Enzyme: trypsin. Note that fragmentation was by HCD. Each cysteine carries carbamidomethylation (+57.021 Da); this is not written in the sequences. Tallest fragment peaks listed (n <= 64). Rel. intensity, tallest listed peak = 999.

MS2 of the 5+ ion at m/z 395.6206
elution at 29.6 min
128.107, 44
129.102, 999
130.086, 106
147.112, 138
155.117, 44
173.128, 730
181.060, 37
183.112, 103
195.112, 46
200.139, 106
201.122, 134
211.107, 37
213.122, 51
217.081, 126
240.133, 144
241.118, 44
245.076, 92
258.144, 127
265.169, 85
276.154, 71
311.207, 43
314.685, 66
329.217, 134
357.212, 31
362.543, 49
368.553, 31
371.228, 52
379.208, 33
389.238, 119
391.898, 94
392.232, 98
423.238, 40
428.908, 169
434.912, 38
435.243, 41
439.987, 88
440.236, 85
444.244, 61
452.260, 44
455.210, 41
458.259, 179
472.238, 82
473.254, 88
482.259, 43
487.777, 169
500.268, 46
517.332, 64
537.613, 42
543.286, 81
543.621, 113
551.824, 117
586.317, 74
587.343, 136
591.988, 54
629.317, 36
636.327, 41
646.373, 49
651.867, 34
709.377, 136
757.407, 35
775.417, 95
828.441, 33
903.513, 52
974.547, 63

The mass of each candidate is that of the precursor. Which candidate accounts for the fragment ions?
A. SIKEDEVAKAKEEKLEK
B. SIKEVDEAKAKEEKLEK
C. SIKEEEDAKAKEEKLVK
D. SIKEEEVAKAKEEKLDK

B fits best. Matching b and y ions: 17 for A, 21 for B, 5 for C and 6 for D.

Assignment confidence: firm
Peak labels: 147.112 (y1); 276.154 (y2); 389.238 (y3); 517.332 (y4); 646.373 (y5); 775.417 (y6); 903.513 (y7); 452.260 (y7++); 974.547 (y8); 487.777 (y8++); 551.824 (y9++); 587.343 (y10++); 391.898 (y10+++); 651.867 (y11++); 434.912 (y11+++); 709.377 (y12++); 473.254 (y12+++); 591.988 (y15+++); 201.122 (b2); 329.217 (b3); 458.259 (b4); 129.102 (y1-H2O); 130.086 (y1-NH3); 258.144 (y2-H2O); 371.228 (y3-H2O); 314.685 (y5-H2O++); 757.407 (y6-H2O); 379.208 (y6-H2O++); 183.112 (b2-H2O); 311.207 (b3-H2O); 173.128 (a2); 200.139 (AK internal); 217.081 (DE-CO internal); 245.076 (DE internal); 357.212 (KEV internal); 472.238 (KEVD internal); 500.268 (EEKL internal); 392.232 (y10+++ isotope); 435.243 (y11+++ isotope)